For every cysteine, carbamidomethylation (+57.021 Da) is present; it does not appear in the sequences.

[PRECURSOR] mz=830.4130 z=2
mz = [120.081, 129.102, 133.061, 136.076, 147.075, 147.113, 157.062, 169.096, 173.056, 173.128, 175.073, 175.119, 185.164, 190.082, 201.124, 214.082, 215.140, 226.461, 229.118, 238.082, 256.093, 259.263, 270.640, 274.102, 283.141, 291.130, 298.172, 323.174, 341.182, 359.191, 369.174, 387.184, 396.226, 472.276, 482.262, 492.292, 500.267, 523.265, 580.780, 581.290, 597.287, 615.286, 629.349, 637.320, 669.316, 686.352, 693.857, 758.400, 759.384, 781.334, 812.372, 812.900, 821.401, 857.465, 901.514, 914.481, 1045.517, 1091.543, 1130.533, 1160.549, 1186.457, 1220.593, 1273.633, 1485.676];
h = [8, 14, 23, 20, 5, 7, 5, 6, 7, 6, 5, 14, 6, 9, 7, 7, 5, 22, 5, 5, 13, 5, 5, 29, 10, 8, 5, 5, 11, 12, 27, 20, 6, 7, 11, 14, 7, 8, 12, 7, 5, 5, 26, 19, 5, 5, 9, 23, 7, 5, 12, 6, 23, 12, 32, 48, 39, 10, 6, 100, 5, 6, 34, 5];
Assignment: EGSLIDMGVEHGFIR
Confidence: confident
Modified residues: none
Theoretical neutral mass: 1658.8086 Da
Backbone bonds with an ion: 10 of 14
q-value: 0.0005
Stretches of unproven order: E1-S3, G12-I14
Peak assignments:
m/z 1160.549: y10
m/z 914.481: y8
m/z 1045.517: y9
m/z 1273.633: y11
m/z 274.102: b3
m/z 369.174: b4-H2O
m/z 629.349: y5
m/z 821.401: p-H2O^2+
m/z 758.400: y6
m/z 387.184: b4
m/z 637.320: y11^2+
m/z 175.119: y1
m/z 492.292: y4
m/z 256.093: b3-H2O
m/z 359.191: a4
m/z 580.780: y10^2+
m/z 857.465: y7
m/z 482.262: b5-H2O
m/z 693.857: y12^2+
m/z 523.265: y9^2+
m/z 120.081: immonium F
m/z 472.276: a5
m/z 500.267: b5
m/z 201.124: internal SL
m/z 173.128: internal SL-CO
m/z 1485.676: b14
m/z 229.118: internal ID
m/z 597.287: b6-H2O

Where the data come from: Proteins were subjected to digestion with trypsin. Data were collected with HCD fragmentation on orbitrap.